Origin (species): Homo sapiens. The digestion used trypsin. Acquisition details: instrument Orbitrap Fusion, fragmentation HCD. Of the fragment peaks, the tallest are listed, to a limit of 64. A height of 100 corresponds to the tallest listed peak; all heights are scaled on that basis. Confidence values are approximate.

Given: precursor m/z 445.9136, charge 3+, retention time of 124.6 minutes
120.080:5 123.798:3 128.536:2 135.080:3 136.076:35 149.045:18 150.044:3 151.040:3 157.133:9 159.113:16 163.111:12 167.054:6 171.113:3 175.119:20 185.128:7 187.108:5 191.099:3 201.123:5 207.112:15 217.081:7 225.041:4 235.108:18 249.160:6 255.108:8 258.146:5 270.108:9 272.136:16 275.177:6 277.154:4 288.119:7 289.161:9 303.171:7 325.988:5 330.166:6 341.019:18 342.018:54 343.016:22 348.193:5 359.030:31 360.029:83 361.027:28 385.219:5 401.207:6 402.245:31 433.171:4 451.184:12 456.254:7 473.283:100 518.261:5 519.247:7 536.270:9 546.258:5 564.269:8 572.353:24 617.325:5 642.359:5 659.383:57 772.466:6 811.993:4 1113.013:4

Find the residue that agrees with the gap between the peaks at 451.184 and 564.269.
The gap comes to 113.085. The residue that fits is leucine or isoleucine (L/I), residue mass 113.084.

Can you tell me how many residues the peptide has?
The peptide is 12 residues long.

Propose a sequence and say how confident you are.
YATDLLSVALNR
How sure: 99%

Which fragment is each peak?
473.283 [y4]; 659.383 [y6]; 136.076 [immonium Y]; 402.245 [y3]; 572.353 [y5]; 175.119 [y1]; 235.108 [b2]; 159.113 [internal-SV-CO]; 272.136 [y2-NH3]; 207.112 [a2]; 451.184 [b4]; 289.161 [y2]; 536.270 [a5]; 157.133 [internal-AL-CO]; 270.108 [internal-ATD-H2O]; 564.269 [b5]; 456.254 [y4-NH3]; 288.119 [internal-ATD]; 217.081 [internal-TD]; 185.128 [internal-AL]; 330.166 [internal-TDL]; 772.466 [y7]; 642.359 [y6-NH3]; 201.123 [internal-LS]; 258.146 [internal-SVA]; 546.258 [b5-H2O]; 187.108 [internal-SV]; 385.219 [y3-NH3]; 433.171 [b4-H2O]; 171.113 [internal-VA]

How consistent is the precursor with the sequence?
Calc. m/z 445.9137, error -0.3 ppm.

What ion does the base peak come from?
Assignment for m/z 473.283: y4, i.e. the last 4 residues (ALNR), charge 1+.

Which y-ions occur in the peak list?
y1, y2, y3, y4, y5, y6 and y7.